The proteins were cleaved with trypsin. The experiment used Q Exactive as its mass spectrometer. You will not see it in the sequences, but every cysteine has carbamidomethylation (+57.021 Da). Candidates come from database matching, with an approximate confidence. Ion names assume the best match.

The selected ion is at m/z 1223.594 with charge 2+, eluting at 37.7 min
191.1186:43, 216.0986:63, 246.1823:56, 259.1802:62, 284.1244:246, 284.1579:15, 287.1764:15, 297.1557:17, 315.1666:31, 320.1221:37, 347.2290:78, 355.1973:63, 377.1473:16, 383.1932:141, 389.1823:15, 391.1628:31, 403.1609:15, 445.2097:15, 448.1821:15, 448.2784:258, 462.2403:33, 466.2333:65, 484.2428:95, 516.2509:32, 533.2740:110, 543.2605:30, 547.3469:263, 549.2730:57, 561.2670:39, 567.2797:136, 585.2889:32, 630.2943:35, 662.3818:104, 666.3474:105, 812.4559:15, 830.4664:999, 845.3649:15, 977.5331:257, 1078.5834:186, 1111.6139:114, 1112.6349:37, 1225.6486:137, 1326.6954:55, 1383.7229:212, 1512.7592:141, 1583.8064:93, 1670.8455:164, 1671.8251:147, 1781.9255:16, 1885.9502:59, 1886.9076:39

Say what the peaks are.
246.1823 [y2 +VK], 347.2290 [y3 +T], 448.2784 [y4 +T], 547.3469 [y5 +V], 662.3818 [y6 +D], 830.4664 [y8 +PA], 977.5331 [y9 +F], 1078.5834 [y10 +T], 1225.6486 [y11 +F], 1326.6954 [y12 +T], 1383.7229 [y13 +G], 1512.7592 [y14 +E], 1583.8064 [y15 +A], 1670.8455 [y16 +S], 1885.9502 [y18 +SQ], 391.1628 [b4], 448.1821 [b5 +G], 561.2670 [b6 +L], 812.4559 [y8-H2O], 543.2605 [b6-H2O], 630.2943 [b7-H2O], 191.1186 [a2], 533.2740 [a6], 216.0986 [SQ internal], 284.1244 [PAD internal], 377.1473 [FGDG internal], 383.1932 [PADV internal], 484.2428 [PADVT internal], 585.2889 [PADVTT internal]

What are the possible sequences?
1. AFGDGLSQSAEGTFTFPADVTTVK (secure)

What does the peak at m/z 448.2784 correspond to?
m/z 448.2784 is assigned as y4, that is, the last 4 residues (TTVK), charge 1+.